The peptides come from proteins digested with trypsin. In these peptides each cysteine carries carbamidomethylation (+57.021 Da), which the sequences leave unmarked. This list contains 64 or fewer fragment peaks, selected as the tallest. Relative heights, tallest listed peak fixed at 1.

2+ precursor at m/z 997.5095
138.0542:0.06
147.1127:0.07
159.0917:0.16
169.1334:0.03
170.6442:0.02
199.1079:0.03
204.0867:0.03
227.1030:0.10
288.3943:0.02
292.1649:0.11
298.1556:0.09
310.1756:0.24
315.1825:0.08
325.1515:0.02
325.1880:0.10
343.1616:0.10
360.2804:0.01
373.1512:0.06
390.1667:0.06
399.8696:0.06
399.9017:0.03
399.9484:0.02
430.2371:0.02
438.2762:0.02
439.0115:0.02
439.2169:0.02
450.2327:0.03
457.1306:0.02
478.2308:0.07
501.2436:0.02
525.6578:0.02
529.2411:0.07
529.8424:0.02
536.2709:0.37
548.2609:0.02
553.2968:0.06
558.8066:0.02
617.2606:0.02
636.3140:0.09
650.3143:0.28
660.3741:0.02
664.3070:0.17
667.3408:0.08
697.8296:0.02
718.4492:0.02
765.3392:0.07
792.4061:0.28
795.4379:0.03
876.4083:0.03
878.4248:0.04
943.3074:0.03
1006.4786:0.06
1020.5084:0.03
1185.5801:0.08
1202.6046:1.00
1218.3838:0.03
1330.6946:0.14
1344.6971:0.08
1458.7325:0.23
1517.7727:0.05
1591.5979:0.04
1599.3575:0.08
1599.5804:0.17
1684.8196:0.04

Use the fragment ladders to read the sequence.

Converting the precursor at m/z 997.5095 (2+) to neutral mass gives 1993.004 Da.

y ladder from the C-terminus, baseline water + proton = 19.018:
y1 147.1127: +128.0949 = K
y2 310.1756: +163.0629 = Y
y3 439.2169: +129.0413 = E
y4 536.2709: +97.0540 = P
y5 650.3143: +114.0434 = N
y6 765.3392: +115.0249 = D
y7 878.4248: +113.0856 = L/I
y8 1006.4786: +128.0538 = Q
y10 1202.6046: +196.1260 = a gap consistent with P + V
y11 1330.6946: +128.0900 = K
MH+ - last y ion: 663.32 = a stretch that the mass alone does not identify

b series | from N-terminus | start H+ (1.007):
b2 292.1649: +291.1576 = a gap consistent with K + Y
b? 478.2308: +186.0659 = a gap consistent with W, or A + D, or E + G
b? 664.3070: +186.0762 = W
b? 792.4061: +128.0991 = K
b? 1344.6971: +552.2910 = a stretch that the mass alone does not identify
b? 1458.7325: +114.0354 = N
b? 1684.8196: +226.0871 = a gap consistent with E + P
The last b ion falls 291.18 short of MH+ minus water, which corresponds to a stretch that the mass alone does not identify

What the steps support is [291.1576][186.0659]WK[196.1260]QLDNPEYK; they leave the rest open. Mass does not tell L from I, so L stands for either.

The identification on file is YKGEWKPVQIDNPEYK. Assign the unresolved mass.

291.1576 Da is YK, whose residues add up to 291.158.
186.0659 Da is GE, whose residues add up to 186.064.
196.1260 Da is PV, whose residues add up to 196.121.
The peptide's calculated mass is 1992.995 Da.

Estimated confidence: confident
What each peak is: y1+ (147.11); y2+ (310.18); y3+ (439.22); y4+ (536.27); y5+ (650.31); y6+ (765.34); y7+ (878.42); y8+ (1006.48); y10+ (1202.60); y11+ (1330.69); b2+ (292.16); b4+ (478.23); b5+ (664.31); b6+ (792.41); b11+ (1344.70); b12+ (1458.73); b14+ (1684.82); y10-NH3+ (1185.58); a4+ (450.23); a5+ (636.31); internal PE-CO (199.11); internal PE (227.10); internal WK (315.18); internal PVQ (325.19); internal IDN (343.16); internal GEW (373.15); internal PEY (390.17); internal KGEW (501.24); internal PVQID (553.30); internal PVQIDN (667.34); immonium W (159.09)